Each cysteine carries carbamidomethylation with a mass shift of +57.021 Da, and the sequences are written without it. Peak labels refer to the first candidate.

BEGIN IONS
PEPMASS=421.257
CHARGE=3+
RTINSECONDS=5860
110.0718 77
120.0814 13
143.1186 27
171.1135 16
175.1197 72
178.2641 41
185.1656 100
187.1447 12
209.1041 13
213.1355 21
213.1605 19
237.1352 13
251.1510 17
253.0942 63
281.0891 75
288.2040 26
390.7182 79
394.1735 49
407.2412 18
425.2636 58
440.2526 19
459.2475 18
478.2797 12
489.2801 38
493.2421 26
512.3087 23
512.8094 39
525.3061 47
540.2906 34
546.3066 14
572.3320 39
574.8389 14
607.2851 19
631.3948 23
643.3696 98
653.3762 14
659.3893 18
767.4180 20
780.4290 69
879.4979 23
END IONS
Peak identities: 175.1197 -> y1 +R; 459.2475 -> y3 +FH; 572.3320 -> y4 +I; 643.3696 -> y5 +A; 780.4290 -> y6 +H; 390.7182 -> y6++; 879.4979 -> y7 +V; 440.2526 -> y7++; 525.3061 -> y9++ +GI; 574.8389 -> y10++ +V; 213.1605 -> b2 +LV; 185.1656 -> a2; 143.1186 -> int(GI-CO); 171.1135 -> int(GI); 209.1041 -> int(HA); 237.1352 -> int(VH); 407.2412 -> int(GIVH); 110.0718 -> imm(H); 120.0814 -> imm(F)
Top hit: LVGIVHAIFHR - 99%
PTMs: none
Chemical formula: C60H96N18O12
Theoretical neutral mass: 1260.7455 Da
Share of listed intensity explained: 55%
Bonds covered: 8 of 10
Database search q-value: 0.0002
Protein: Probable acetyltransferase protein (RHE_CH02319, Q2K7T7)
Protein positions: 62-72
Precursor neutral mass: 1260.749 Da

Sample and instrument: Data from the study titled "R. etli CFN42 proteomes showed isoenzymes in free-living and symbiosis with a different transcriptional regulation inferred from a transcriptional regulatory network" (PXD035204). Organism: Rhizobium etli CFN 42. Experimental condition: strain: CFN42; material: bacteroids from root nodules; setting: symbiosis with Phaseolus vulgaris; time: 18 days post-inoculation. Protein digestion was performed with trypsin. Fragment spectra were generated by HCD and measured on LTQ.